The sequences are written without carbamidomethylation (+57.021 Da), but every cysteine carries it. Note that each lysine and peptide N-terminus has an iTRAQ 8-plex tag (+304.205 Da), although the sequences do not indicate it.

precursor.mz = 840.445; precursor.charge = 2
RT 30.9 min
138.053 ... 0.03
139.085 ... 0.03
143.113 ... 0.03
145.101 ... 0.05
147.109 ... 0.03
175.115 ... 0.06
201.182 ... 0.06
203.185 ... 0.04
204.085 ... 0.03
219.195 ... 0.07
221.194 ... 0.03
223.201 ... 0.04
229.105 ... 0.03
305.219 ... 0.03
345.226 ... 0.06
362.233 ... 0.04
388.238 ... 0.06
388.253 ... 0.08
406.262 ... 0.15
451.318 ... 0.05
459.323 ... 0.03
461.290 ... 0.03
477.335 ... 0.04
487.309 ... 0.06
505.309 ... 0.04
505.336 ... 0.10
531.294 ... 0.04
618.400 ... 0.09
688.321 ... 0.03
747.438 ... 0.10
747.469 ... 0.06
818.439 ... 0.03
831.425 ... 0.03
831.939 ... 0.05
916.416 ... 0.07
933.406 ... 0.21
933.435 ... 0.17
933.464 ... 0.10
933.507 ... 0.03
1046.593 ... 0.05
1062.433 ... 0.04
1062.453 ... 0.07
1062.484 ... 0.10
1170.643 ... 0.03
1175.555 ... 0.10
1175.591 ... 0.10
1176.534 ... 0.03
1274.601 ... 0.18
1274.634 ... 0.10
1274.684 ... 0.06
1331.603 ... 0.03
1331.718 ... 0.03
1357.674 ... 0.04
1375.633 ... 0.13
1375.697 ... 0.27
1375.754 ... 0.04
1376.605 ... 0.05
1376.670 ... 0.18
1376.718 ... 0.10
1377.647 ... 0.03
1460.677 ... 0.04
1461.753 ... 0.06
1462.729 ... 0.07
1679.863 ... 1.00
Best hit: TVIEPMACEGLR, probability 0.99
Elemental formula: C64[13C]7H122N19[15N]O22S2 | Matched intensity: 23% | Backbone bonds with an ion: 7 of 11 | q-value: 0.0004 | From protein: Calcium-transporting ATPase (ATP2B4, A0ABI7YRU4) | Order not shown by the fragments: P5-A7, C8-E9, G10-L11
Ions assigned: y1 at 175.115; y3 at 345.226; b1 at 406.262; a2 at 477.335; b2-H2O at 487.309; b2 at 505.336; y6-NH3 at 688.321; b4 at 747.469; p-H2O 2+ at 831.425; p-NH3 2+ at 831.939; y8-NH3 at 916.416; y8 at 933.435; b7 at 1046.593; y9 at 1062.484; y10 at 1175.555; y11 at 1274.634

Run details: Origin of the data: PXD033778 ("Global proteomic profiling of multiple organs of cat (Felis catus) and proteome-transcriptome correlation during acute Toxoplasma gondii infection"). The sample comes from Felis catus. Sample conditions: time: 7 days post-infection. Protein digestion was performed with trypsin. Data were collected on TripleTOF 5600.